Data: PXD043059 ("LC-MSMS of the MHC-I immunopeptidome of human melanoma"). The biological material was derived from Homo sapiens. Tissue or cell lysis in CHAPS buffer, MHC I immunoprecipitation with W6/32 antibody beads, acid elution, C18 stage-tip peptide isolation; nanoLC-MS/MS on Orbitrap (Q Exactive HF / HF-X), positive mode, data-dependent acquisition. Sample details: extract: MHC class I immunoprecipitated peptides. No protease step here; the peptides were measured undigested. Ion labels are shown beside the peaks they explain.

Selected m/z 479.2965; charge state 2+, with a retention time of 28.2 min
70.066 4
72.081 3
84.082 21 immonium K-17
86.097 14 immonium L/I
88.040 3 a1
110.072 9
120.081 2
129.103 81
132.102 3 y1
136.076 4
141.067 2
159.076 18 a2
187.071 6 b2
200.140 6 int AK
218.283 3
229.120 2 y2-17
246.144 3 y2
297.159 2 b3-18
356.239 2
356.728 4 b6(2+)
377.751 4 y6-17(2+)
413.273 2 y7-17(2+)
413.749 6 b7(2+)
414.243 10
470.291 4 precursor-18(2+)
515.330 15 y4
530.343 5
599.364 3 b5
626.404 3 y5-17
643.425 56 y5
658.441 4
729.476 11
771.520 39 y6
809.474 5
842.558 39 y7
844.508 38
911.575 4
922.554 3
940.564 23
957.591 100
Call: DAKKRINL
Match confidence: confident
Close rivals: none found
Molecular formula: C41H76N14O12 | Mass error: +1.8 ppm | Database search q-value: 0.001